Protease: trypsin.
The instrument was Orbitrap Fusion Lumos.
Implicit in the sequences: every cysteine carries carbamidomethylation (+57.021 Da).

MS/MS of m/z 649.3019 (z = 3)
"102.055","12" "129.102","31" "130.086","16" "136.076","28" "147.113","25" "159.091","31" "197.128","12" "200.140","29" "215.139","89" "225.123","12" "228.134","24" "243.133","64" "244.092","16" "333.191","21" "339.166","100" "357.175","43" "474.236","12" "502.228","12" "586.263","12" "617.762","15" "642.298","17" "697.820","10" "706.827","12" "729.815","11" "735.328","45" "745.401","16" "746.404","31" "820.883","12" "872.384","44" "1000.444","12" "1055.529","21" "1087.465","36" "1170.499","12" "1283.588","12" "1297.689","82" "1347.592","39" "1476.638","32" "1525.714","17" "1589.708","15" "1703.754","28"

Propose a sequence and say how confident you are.
IENLELM(ox)SQHGCNAWK
How sure: confident
Other contenders: nothing close

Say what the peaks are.
m/z 102.06: immonium E
m/z 129.10: y1-H2O
m/z 130.09: y1-NH3
m/z 147.11: y1
m/z 159.09: immonium W
m/z 200.14: internal NL-CO
m/z 215.14: a2
m/z 225.12: b2-H2O
m/z 228.13: internal NL
m/z 243.13: b2
m/z 244.09: internal EN
m/z 333.19: y2
m/z 339.17: b3-H2O
m/z 357.18: b3
m/z 617.76: y10²⁺
m/z 729.82: y12-H2O²⁺
m/z 735.33: y6
m/z 872.38: y7
m/z 1000.44: y8
m/z 1087.47: y9
m/z 1283.59: y11-CH4SO
m/z 1347.59: y11
m/z 1476.64: y12
m/z 1525.71: y13-CH4SO
m/z 1589.71: y13
m/z 1703.75: y14

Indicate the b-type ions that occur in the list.
b2 and b3.